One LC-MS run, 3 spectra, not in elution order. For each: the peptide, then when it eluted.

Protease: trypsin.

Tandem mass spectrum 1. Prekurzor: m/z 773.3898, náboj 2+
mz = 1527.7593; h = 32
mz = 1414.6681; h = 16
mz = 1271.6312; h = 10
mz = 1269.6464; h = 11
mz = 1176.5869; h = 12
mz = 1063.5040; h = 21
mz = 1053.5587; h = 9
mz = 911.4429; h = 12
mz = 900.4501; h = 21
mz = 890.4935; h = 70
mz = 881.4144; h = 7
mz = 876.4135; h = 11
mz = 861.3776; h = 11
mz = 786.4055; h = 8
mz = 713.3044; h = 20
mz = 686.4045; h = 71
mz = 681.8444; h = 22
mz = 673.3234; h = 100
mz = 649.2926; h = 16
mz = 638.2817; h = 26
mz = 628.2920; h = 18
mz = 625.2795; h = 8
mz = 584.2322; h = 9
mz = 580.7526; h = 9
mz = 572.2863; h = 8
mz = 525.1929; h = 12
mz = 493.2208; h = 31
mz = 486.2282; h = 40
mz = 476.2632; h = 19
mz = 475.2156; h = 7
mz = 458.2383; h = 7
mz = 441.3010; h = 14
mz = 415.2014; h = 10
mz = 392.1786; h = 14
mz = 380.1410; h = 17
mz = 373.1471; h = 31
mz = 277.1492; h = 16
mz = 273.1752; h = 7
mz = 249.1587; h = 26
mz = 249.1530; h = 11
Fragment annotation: 476.2632 = y4 | 686.4045 = y6 +PL | 890.4935 = y8 +GF | 1053.5587 = y9 +Y | 1269.6464 = y11 +DT | 277.1492 = b2 +LY | 392.1786 = b3 +D | 493.2208 = b4 +T | 713.3044 = b6 +YG | 1414.6681 = y12-H2O | 475.2156 = b4-H2O | 638.2817 = b5-H2O | 249.1587 = a2 | 380.1410 = int YDT
Candidate sequences:
- LYDTYGFPLDLTK [firm]
RT: 71.6 min

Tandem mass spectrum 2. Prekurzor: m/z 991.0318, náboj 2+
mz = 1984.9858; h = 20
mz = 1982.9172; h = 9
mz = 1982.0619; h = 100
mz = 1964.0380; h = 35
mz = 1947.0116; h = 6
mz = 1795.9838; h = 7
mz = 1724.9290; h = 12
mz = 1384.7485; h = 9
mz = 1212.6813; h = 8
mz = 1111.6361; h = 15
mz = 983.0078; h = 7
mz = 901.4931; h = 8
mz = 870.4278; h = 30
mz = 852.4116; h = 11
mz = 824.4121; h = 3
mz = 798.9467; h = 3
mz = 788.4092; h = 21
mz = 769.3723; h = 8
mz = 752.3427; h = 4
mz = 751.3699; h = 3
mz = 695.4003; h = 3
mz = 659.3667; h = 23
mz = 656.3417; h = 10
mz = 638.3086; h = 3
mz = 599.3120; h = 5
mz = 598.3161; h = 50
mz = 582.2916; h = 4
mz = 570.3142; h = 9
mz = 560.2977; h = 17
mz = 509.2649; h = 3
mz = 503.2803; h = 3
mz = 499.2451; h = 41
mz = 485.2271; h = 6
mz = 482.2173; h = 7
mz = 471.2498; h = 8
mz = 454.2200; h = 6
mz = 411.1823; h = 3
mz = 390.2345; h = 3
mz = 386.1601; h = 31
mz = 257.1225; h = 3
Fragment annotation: 503.2803 = y4 | 560.2977 = y5 +G | 659.3667 = y6 +V | 788.4092 = y7 +E | 901.4931 = y8 +L | 1111.6361 = y10 +PL | 1212.6813 = y11 +T | 1724.9290 = y16 | 1795.9838 = y17 +A | 257.1225 = b3 +NAA | 386.1601 = b4 +E | 499.2451 = b5 +L | 598.3161 = b6 +V | 769.3723 = b8 +GN | 870.4278 = b9 +T | 482.2173 = b5-NH3 | 638.3086 = b7-NH3 | 751.3699 = b8-H2O | 752.3427 = b8-NH3 | 852.4116 = b9-H2O | 471.2498 = a5
Candidate sequences:
- NAAELVGNTPLLEVGNLEK [firm]
RT: 70.8 min

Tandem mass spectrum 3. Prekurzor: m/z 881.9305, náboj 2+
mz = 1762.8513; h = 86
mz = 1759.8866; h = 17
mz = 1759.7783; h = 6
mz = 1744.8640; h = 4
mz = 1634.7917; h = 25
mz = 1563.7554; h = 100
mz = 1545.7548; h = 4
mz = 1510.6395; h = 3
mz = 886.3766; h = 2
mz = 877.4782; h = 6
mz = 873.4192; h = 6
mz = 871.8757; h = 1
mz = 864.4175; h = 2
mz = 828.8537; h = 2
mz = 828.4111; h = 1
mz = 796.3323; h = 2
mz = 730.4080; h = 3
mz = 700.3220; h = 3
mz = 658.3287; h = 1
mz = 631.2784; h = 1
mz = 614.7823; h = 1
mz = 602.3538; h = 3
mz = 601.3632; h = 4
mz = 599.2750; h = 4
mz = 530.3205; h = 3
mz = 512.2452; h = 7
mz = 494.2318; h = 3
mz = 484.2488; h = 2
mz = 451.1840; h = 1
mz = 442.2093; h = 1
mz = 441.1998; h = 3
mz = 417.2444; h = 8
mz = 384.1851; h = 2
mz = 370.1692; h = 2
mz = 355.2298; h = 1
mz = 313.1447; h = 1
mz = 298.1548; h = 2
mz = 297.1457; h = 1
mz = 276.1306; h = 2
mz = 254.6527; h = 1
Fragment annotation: 417.2444 = y3 +ELR | 530.3205 = y4 +L | 601.3632 = y5 +A | 730.4080 = y6 +E | 877.4782 = y7 +F | 1563.7554 = y15 | 1634.7917 = y16 +A | 384.1851 = b5 | 441.1998 = b6 +G | 512.2452 = b7 +A | 599.2750 = b8 +S | 700.3220 = b9 +T | 886.3766 = b11 +GE | 1545.7548 = y15-H2O | 494.2318 = b7-H2O | 484.2488 = a7 | 873.4192 = precursor-NH3++ | 1762.8513 = precursor
Candidate sequences:
- GAAPSGASTGEFEALELR [firm]
RT: 51.5 min